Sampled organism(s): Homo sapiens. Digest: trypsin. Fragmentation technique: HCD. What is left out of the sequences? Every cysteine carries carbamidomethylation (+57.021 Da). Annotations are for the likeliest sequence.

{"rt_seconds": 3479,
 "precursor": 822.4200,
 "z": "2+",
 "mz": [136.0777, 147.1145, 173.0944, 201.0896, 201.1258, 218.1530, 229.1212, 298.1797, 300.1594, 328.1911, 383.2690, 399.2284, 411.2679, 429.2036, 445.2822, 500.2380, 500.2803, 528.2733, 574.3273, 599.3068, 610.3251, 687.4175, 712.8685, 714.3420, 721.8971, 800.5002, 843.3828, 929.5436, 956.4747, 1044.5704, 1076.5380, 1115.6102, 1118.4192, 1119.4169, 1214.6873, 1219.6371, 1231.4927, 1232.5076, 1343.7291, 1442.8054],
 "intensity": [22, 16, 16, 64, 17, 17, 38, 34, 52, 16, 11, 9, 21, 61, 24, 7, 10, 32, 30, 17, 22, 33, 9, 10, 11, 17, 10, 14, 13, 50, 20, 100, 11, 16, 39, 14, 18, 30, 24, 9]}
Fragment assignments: 1115.61: y10 | 201.09: b2 | 429.20: b4 | 300.16: b3 | 1044.57: y9 | 1214.69: y11 | 229.12: int. EV | 687.42: y6 | 528.27: b5 | 574.33: y5 | 1343.73: y12 | 445.28: y4 | 800.50: y7 | 218.15: y2 | 201.13: y2-17 | 599.31: b6 | 173.09: a2 | 328.19: int. VEV | 147.11: y1 | 929.54: y8 | 956.47: b9 | 721.90: y13(2+) | 500.28: a5 | 843.38: b8 | 714.34: b7 | 399.23: int. VEVA | 1442.81: y13
Top candidate: AEVEVADELLENLAK selected as M+1
Match confidence: fairly high
Competing matches: nothing close
Formula: C71H119N17O27
Monoisotopic mass: 1641.8461 Da
Matched intensity: 76%
From protein: Golgi to ER traffic protein 4 homolog (GET4, Q7L5D6)
Residues: 96-110
Observed mass: 1642.825 Da (M+1 peak)
Residues the ladder does not order: A1-E2, N12-L13